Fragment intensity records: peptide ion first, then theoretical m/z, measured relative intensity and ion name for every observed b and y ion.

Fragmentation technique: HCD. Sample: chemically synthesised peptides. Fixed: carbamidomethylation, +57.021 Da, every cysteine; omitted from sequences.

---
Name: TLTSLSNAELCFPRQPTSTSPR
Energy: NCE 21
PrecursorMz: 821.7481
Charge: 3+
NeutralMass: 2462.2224
masses: [215.139,316.187,403.219,516.303,547.283,563.802,603.335,637.336,717.351,745.384,773.893,788.415,838.415,873.933,917.457,930.955,974.471,1031.013,1074.529,1125.053,1190.572]
heights: [335,142,47,105,14,147,38,107,139,64,119,66,280,194,23,300,999,222,331,645,21]
ann: ["b2+","b3+","b4+","b5+","y5+","y10++","b6+","y11++","y12++","y7+","y13++","b8+","y14++","y15++","b9+","y16++","y17++","y18++","y19++","y20++","b11+"]

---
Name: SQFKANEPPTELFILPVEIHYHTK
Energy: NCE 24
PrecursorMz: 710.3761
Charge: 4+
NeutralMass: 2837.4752
masses: [147.113,216.098,229.119,363.166,385.219,403.196,451.722,464.238,548.283,550.772,562.298,615.293,618.840,646.356,671.836,675.382,676.341,678.707,685.342,745.370,748.917,801.912,805.384,858.454,864.448,869.980,875.135,902.437,920.504,927.468,956.514,969.030,1017.557,1123.589,1236.674]
heights: [173,427,59,82,57,85,234,79,171,93,671,335,430,162,214,355,159,999,206,184,839,85,802,95,76,137,183,120,238,224,364,283,206,411,137]
ann: ["y1+","b2+","y5+++","b3+","y3+","b7++","b8++","y7++","y4+","b10++","b5+","b11++","y10++","y16+++","b12++","y11++","b6+","y17+++","y5+","b13++","y12++","b14++","b7+","b15++","b22+++","y14++","y22+++","b8+","y15++","y7+","b17++","y16++","y17++","y9+","y10+"]

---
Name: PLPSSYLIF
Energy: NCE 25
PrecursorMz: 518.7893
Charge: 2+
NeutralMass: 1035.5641
masses: [166.086,279.170,645.324,758.408,871.492]
heights: [986,204,402,999,243]
ann: ["y1+","y2+","b6+","b7+","b8+"]

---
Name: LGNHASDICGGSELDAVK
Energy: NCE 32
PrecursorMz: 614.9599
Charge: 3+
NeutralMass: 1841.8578
masses: [147.113,171.113,246.181,317.218,348.159,404.701,422.215,432.245,493.252,513.227,518.242,545.329,580.284,674.372,695.311,711.332,761.404,808.395,818.425,875.447,968.425,1025.447,1035.478,1082.468]
heights: [165,21,70,149,186,50,53,166,169,26,145,228,77,166,999,26,169,579,281,945,37,21,295,29]
ann: ["y1+","b2+","y2+","y3+","b7++","b8++","b4+","y4+","b5+","b10++","y10++","y5+","b6+","y6+","b7+","y14++","y7+","b8+","y8+","y9+","b9+","b10+","y10+","b11+"]

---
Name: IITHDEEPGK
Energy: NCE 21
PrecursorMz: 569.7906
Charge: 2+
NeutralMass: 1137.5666
masses: [147.113,204.134,227.175,301.187,328.223,406.183,430.230,456.707,465.282,513.249,559.272,580.309,674.299,709.352,811.358,838.394,912.406]
heights: [18,16,270,367,64,81,21,999,43,189,91,95,123,53,165,360,559]
ann: ["y1+","y2+","b2+","y3+","b3+","y7++","y4+","y8++","b4+","y9++","y5+","b5+","y6+","b6+","y7+","b7+","y8+"]

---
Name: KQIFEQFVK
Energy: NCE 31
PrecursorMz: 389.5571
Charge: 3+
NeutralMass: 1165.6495
masses: [147.113,197.128,246.181,257.161,261.158,370.245,393.250,517.313,521.308,646.356,650.351,774.414,797.419]
heights: [999,597,288,177,77,715,327,285,161,91,160,27,26]
ann: ["y1+","y3++","y2+","b2+","y4++","b3+","y3+","b4+","y4+","b5+","y5+","b6+","y6+"]

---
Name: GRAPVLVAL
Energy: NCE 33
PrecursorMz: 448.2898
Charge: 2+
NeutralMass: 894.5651
masses: [132.102,203.139,214.130,241.148,285.167,297.690,302.207,347.224,382.220,481.288,594.372,693.441,764.478]
heights: [296,332,17,10,28,59,9,30,3,236,999,504,166]
ann: ["y1+","y2+","b2+","b5++","b3+","b6++","y3+","b7++","b4+","b5+","b6+","b7+","b8+"]

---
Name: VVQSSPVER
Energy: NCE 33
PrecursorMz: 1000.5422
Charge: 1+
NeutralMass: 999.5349
masses: [175.119,199.144,304.162,327.203,414.235,500.283,501.267,587.315,674.347,697.388,802.405,826.430]
heights: [999,65,56,182,115,319,77,140,108,62,53,86]
ann: ["y1+","b2+","y2+","b3+","b4+","y4+","b5+","y5+","y6+","b7+","y7+","b8+"]